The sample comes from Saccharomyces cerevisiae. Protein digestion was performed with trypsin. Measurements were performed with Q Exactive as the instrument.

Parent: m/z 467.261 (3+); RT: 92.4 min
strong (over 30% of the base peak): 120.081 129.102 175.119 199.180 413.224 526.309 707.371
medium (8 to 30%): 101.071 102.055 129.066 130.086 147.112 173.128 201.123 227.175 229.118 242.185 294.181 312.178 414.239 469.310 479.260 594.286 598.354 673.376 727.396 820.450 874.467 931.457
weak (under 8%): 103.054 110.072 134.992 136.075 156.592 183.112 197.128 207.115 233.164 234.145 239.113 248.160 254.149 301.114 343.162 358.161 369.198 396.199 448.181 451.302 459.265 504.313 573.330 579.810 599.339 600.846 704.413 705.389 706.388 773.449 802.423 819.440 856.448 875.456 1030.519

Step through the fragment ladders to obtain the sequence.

The neutral mass of the precursor (m/z 467.261, 3+) is 1398.761 Da.

In the y series, reading runs from the C-terminus and begins at water plus a proton (19.018):
y1 175.119: +156.101 = R
y2 312.178: +137.059 = H
y3 413.224: +101.046 = T
y4 526.309: +113.085 = L/I
y5 673.376: +147.067 = F
y6 802.423: +129.047 = E
y7 931.457: +129.034 = E
y8 1030.519: +99.062 = V
Beyond the last y ion, up to the whole peptide (MH+): 369.25 = a stretch of undetermined residues

b ladder, read from the N-terminal end, beginning with a proton (1.007):
b? 129.066: +128.059 = possibly Q, or A + G (order not shown)
b? 469.310: +340.244 = a stretch of undetermined residues
b? 598.354: +129.044 = E
b? 727.396: +129.042 = E
b? 874.467: +147.071 = F

Given the precursor mass, the b ion at 129.066 and the y ion at 1030.519 break bonds that are 241.19 apart: possibly K + L/I (order not shown)

Partial sequence: <gap 128.059><gap 241.19>VEEFLTHR. Any L could be I.

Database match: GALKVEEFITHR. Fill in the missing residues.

128.059 Da is GA, whose residues add up to 128.059.
241.19 Da is LK, whose residues add up to 241.179.
Its calculated mass is 1398.762 Da, and the precursor gives 1398.761.

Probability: 99%
Annotated peaks: [(413.22, "y3"), (120.08, "imm F"), (526.31, "y4"), (175.12, "y1"), (727.40, "b7"), (874.47, "b8"), (101.07, "a2"), (312.18, "y2"), (673.38, "y5"), (201.12, "VE-CO internal"), (129.07, "b2"), (931.46, "y7"), (598.35, "b6"), (102.06, "imm E"), (242.19, "LK internal"), (469.31, "b5"), (229.12, "VE internal"), (1030.52, "y8"), (110.07, "imm H"), (239.11, "TH internal"), (156.59, "y2++"), (802.42, "y6"), (207.12, "y3++"), (358.16, "VEE internal"), (579.81, "y9++"), (396.20, "y3-NH3"), (451.30, "b5-H2O"), (856.45, "b8-H2O")]
Looks chimeric with: IIIDNAFK, 2+, precursor 467.27. Ions: y1 147.11, b2 227.18, y2 294.18, y4 479.26, y5 594.29, y6 707.37, y7 820.45